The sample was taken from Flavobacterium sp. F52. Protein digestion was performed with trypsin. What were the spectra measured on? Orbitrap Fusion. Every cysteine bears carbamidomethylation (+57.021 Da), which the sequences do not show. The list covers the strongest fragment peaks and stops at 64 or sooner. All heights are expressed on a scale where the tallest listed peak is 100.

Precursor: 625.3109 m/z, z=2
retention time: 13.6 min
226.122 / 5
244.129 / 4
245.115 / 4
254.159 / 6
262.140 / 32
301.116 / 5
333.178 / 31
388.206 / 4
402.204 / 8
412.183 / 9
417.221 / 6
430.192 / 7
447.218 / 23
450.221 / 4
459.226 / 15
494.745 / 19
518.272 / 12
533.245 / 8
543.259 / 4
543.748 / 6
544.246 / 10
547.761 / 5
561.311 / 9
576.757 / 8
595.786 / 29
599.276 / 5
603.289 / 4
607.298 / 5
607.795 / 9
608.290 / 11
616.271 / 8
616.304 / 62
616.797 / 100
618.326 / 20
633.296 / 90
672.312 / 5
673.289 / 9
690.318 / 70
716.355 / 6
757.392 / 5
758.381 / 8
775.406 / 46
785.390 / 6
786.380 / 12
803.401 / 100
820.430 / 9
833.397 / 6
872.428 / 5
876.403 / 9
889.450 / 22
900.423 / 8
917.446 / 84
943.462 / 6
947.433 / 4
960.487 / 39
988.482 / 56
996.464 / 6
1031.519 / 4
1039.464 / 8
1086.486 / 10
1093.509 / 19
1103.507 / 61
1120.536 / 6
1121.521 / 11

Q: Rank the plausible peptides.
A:
  RPYTDGLNADK (99%)

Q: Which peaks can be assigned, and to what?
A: [(803.401, "b7"), (616.797, "p-NH3++"), (633.296, "b5"), (917.446, "b8"), (690.318, "b6"), (616.304, "p-H2O++"), (1103.507, "b10"), (988.482, "b9"), (775.406, "a7"), (960.487, "a9"), (262.140, "y2"), (333.178, "y3"), (447.218, "y4"), (889.450, "a8"), (494.745, "b9++"), (1093.509, "y10"), (459.226, "b8++"), (786.380, "b7-NH3"), (518.272, "b4"), (1086.486, "b10-NH3"), (673.289, "b6-NH3"), (900.423, "b8-NH3"), (616.271, "b5-NH3"), (402.204, "b7++"), (430.192, "y4-NH3"), (785.390, "b7-H2O"), (417.221, "b3"), (833.397, "y8"), (254.159, "b2"), (996.464, "y9"), (543.748, "b10-NH3++"), (672.312, "b6-H2O"), (245.115, "y2-NH3"), (450.221, "b8-H2O++"), (543.259, "b10-H2O++"), (244.129, "y2-H2O")]

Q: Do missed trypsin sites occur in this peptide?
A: No missed sites.

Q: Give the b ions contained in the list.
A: b2, b3, b4, b5, b6, b7, b8, b9 and b10.

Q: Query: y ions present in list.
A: y2, y3, y4, y8, y9 and y10.

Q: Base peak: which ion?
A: The peak at m/z 803.401 belongs to b7, i.e. the first 7 residues (RPYTDGL), charge 1+.